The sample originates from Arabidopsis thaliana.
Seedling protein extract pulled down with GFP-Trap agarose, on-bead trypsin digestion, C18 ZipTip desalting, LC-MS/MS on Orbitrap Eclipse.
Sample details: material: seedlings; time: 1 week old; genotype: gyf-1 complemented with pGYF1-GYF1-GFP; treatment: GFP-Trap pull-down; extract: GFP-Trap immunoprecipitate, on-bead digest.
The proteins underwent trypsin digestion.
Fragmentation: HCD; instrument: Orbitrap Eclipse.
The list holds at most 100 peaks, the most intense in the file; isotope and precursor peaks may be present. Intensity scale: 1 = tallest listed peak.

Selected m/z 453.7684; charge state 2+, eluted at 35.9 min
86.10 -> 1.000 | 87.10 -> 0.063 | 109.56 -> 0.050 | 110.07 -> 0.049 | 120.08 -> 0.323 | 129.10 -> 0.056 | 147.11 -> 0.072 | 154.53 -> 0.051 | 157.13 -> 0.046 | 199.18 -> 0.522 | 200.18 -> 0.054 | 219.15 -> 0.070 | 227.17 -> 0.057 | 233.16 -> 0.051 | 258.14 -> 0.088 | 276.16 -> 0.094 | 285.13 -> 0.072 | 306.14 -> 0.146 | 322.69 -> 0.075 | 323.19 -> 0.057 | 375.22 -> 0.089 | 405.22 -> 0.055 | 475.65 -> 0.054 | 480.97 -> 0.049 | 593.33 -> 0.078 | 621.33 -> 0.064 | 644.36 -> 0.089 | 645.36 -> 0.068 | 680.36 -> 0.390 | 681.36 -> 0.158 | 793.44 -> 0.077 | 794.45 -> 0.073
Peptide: IISAFVEK (confidence 98%)
Modified residues: none; Mass error: +0.0 ppm; Backbone bonds with an ion: 6 of 7; Order not shown by the fragments: A4-F5
Interpreted peaks:
L/I immonium	86.10
L/I immonium iso1	87.10
F immonium	120.08
y1-H2O	129.10
y1	147.11
a2	199.18
a2 iso1	200.18
b2	227.17
y2-H2O	258.14
y2	276.16
internal SAF	306.14
y3	375.22
y5	593.33
y6	680.36
y6 iso1	681.36
y7	793.44